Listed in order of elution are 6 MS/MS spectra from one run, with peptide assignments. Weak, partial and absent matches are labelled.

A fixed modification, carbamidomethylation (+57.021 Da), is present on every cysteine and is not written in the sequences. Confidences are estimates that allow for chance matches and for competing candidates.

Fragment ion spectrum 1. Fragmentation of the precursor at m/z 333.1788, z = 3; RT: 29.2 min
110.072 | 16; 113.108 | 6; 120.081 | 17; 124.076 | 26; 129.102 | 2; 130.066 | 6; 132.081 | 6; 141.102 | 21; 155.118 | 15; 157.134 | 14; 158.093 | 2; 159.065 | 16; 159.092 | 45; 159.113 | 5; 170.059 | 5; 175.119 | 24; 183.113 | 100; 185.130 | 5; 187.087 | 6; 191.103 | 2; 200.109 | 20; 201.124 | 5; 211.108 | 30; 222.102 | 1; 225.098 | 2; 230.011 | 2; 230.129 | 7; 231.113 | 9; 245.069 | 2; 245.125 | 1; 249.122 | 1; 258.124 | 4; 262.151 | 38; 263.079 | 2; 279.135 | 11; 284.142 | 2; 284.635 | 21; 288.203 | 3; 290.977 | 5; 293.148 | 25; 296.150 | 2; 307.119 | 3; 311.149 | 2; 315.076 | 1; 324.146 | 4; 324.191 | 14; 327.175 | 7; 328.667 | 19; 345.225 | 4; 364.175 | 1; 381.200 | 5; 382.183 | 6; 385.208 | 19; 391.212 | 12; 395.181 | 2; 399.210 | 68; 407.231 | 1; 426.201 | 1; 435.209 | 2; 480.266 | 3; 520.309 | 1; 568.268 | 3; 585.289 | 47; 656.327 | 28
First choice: [+42.0106]-SVLAWHSR
Estimated confidence: near certain
Formula: C45H68N14O12 | Calculated mass: 996.5141 Da | Share of listed intensity explained: 62% | Protein's organism: Homo sapiens | Observed mass: 996.515 Da
Labelled peaks: 110.072 immonium H, 157.134 LA-CO internal, 158.093 y1-NH3, 159.092 immonium W, 175.119 y1, 185.130 LA internal, 191.103 y3-H2O(2+), 200.109 y3(2+), 201.124 a2, 211.108 b2-H2O, 225.098 HS internal, 230.129 AW-CO internal, 245.125 y2-NH3, 258.124 AW internal, 262.151 y2, 284.142 y4-H2O(2+), 284.635 y4-NH3(2+), 293.148 y4(2+), 296.150 WH-CO internal, 324.146 WH internal, 324.191 b3-H2O, 327.175 precursor-H2O(3+), 328.667 y5(2+), 381.200 y3-H2O, 382.183 y3-NH3, 385.208 y6(2+), 395.181 AWH internal, 399.210 y3, 568.268 y4-NH3, 585.289 y4, 656.327 y5

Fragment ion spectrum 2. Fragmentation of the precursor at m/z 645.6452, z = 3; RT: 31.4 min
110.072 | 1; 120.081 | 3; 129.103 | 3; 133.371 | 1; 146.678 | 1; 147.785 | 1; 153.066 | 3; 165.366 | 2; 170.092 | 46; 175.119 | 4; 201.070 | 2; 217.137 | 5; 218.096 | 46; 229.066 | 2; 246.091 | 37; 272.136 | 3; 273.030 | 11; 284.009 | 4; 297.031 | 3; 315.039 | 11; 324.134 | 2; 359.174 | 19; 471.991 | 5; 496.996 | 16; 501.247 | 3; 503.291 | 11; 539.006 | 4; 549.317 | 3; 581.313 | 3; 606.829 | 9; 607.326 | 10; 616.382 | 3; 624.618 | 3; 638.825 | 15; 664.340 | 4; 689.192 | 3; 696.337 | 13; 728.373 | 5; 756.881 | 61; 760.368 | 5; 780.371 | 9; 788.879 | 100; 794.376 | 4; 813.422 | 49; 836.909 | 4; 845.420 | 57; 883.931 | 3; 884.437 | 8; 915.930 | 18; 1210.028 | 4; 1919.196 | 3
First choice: NMIGQDDRNM[+15.9949]QITINR
Estimated confidence: near certain
Formula: C76H131N27O28S2 | Calculated mass: 1933.9098 Da | Share of listed intensity explained: 73% | Protein's organism: Homo sapiens | Observed mass: 1933.914 Da
Labelled peaks: 175.119 y1, 218.096 a2, 229.066 b2-NH3, 246.091 b2, 272.136 y2-NH3, 359.174 b3, 503.291 y4, 581.313 y9(2+), 606.829 y10-CH4SO(2+), 607.326 y10-CH4SO(2+) 13C, 616.382 y5, 638.825 y10(2+), 664.340 y11-CH4SO(2+), 696.337 y11(2+), 728.373 y12-CH4SO(2+), 756.881 y13-CH4SO(2+), 760.368 y12(2+), 780.371 y13-NH3(2+), 788.879 y13(2+), 813.422 y14-CH4SO(2+), 836.909 y14-NH3(2+), 845.420 y14(2+)

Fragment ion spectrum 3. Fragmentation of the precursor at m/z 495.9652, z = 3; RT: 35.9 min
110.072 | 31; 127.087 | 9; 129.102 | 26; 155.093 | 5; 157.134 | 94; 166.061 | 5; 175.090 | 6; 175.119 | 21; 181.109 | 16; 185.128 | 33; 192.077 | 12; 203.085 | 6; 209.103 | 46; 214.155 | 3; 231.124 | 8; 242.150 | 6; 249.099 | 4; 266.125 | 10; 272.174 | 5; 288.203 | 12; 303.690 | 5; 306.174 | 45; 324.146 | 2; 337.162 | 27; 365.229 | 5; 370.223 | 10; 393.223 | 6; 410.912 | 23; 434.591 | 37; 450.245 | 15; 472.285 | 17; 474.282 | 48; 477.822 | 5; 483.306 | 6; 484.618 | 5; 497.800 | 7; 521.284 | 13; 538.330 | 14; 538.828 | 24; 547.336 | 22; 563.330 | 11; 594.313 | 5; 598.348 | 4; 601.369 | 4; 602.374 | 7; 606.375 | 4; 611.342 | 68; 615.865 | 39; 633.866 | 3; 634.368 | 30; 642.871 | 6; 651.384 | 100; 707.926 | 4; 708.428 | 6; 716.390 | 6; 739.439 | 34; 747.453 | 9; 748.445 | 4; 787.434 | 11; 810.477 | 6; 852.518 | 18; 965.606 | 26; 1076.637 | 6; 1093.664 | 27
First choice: AIAHQLIKHWIR
Estimated confidence: near certain
Formula: C70H112N22O14 | Calculated mass: 1484.8728 Da | Share of listed intensity explained: 85% | Protein's organism: Homo sapiens | Observed mass: 1484.874 Da
Labelled peaks: 110.072 immonium H, 157.134 a2, 175.119 y1, 181.109 AH-CO internal, 185.128 b2, 209.103 AH internal, 214.155 QL-CO internal, 242.150 QL internal, 266.125 HQ internal, 288.203 y2, 306.174 y4(2+), 324.146 HW internal, 337.162 AHQ internal, 365.229 a4, 370.223 y5(2+), 393.223 b4, 410.912 y9(3+), 434.591 y10(3+), 450.245 IAHQ internal, 472.285 y11(3+), 474.282 y3, 483.306 y7(2+), 497.800 b9-H2O(2+), 521.284 b5, 538.828 y8-NH3(2+), 547.336 y8(2+), 594.313 y4-NH3, 606.375 a6, 611.342 y4, 615.865 y9(2+), 634.368 b6, 642.871 y10-NH3(2+), 651.384 y10(2+), 707.926 y11(2+), 708.428 y11(2+) 13C, 739.439 y5, 747.453 b7, 852.518 y6, 965.606 y7, 1076.637 y8-NH3, 1093.664 y8

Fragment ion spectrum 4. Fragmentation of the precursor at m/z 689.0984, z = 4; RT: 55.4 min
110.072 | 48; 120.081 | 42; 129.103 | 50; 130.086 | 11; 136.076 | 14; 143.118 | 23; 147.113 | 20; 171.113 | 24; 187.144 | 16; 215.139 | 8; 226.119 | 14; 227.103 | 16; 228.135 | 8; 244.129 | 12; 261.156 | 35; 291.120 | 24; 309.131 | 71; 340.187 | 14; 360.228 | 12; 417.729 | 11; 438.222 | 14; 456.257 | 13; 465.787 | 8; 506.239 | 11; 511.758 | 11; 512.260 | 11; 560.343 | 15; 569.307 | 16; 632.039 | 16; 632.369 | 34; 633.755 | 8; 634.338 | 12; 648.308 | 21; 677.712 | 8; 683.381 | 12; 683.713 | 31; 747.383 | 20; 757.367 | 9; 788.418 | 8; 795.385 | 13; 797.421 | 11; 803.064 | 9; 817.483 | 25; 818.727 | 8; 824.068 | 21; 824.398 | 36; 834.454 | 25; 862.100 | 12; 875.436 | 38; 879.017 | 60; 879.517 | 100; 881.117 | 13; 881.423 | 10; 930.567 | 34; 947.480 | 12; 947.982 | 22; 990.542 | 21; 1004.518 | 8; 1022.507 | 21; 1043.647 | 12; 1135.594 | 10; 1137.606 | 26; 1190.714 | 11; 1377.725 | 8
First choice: LGLSDM[+15.9949]NLYDHELVFGVSLKNMNK
Estimated confidence: very likely
Formula: C121H193N31O38S2 | Calculated mass: 2752.3564 Da | Share of listed intensity explained: 38% | Protein's organism: Homo sapiens | Observed mass: 2752.364 Da
Labelled peaks: 110.072 immonium H, 120.081 immonium F, 129.103 y1-H2O, 130.086 y1-NH3, 136.076 immonium Y, 143.118 a2, 147.113 y1, 171.113 b2, 244.129 y2-NH3, 261.156 y2, 360.228 LVF internal, 417.729 y7(2+), 506.239 y4, 569.307 y10(2+), 634.338 y5, 824.068 y21(3+), 824.398 y21(3+) 13C, 834.454 y7, 947.480 y16(2+), 947.982 y16(2+) 13C, 990.542 y9, 1137.606 y10

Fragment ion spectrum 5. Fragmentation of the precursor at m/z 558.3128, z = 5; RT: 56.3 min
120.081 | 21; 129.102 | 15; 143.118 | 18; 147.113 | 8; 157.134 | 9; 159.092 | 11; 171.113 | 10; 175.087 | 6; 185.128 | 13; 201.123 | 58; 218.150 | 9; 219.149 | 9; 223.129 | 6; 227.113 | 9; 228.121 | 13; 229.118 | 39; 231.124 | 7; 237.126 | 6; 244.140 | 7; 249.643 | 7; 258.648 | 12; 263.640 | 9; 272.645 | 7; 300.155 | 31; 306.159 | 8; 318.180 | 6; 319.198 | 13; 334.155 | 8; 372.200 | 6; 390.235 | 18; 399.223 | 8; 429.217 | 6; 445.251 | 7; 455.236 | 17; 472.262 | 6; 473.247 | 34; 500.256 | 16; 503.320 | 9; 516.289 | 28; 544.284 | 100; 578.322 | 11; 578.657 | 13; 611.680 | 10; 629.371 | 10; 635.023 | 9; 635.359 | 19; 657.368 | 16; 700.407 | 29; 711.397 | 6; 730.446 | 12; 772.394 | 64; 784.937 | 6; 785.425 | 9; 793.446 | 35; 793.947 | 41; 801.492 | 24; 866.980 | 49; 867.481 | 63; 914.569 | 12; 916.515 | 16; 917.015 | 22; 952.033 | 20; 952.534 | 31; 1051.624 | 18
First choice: SRQTALDIAVFWGYKHIANLLATAK
Estimated confidence: near certain
Formula: C129H203N35O34 | Calculated mass: 2786.5232 Da | Share of listed intensity explained: 89% | Protein's organism: Homo sapiens | Observed mass: 2786.528 Da
Labelled peaks: 120.081 immonium F, 129.102 y1-H2O, 143.118 AV-CO internal, 147.113 y1, 157.134 AL-CO internal, 159.092 immonium W, 171.113 AV internal, 185.128 AL internal, 201.123 y2-NH3, 218.150 y2, 227.113 b2-NH3, 228.121 b4-H2O(2+), 229.118 LD internal, 237.126 b4(2+), 244.140 b2, 263.640 b5-H2O(2+), 272.645 b5(2+), 300.155 ALD internal, 306.159 FW-CO internal, 318.180 AVF internal, 319.198 y3, 334.155 FW internal, 372.200 b3, 390.235 y4, 399.223 DIAV internal, 445.251 a4, 455.236 b4-H2O, 473.247 b4, 503.320 y5, 516.289 a5, 544.284 b5, 578.322 y15(3+), 578.657 y15(3+) 13C, 629.371 a6, 635.023 y17(3+), 635.359 y17(3+) 13C, 657.368 b6, 700.407 y13(2+), 730.446 y7, 772.394 b7, 784.937 y14-NH3(2+), 793.446 y14(2+), 793.947 y14(2+) 13C, 866.980 y15(2+), 867.481 y15(2+) 13C, 914.569 y9, 916.515 y16(2+), 917.015 y16(2+) 13C, 952.033 y17(2+), 952.534 y17(2+) 13C, 1051.624 y10

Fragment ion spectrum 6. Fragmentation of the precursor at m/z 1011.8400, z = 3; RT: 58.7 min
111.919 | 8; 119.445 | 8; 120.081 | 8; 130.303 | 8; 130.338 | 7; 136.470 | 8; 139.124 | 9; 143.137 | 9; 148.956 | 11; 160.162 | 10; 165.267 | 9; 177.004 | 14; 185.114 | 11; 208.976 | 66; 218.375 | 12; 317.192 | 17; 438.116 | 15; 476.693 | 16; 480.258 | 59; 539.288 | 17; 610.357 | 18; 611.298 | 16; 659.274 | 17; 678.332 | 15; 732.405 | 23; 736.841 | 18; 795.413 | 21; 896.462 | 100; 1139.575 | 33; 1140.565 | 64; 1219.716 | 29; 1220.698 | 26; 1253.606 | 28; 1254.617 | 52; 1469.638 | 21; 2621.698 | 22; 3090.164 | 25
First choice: LTGILSHSPSLLNETSEN[+0.9840]GWTALMYAAR
Estimated confidence: toss-up
Could also be: LTGILSHSPSLLN[+0.9840]ETSENGWTALMYAAR (toss-up)
Protein's organism: Homo sapiens | Observed mass: 3032.498 Da
Labelled peaks for the first candidate: 317.192 y3, 480.258 y4, 610.357 b12(2+), 611.298 y5, 795.413 y7, 896.462 y8, 1139.575 y10, 1219.716 b12, 1254.617 y11

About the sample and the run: Derived from Homo sapiens. Protein digestion was performed with trypsin. The peptide ions were fragmented by HCD.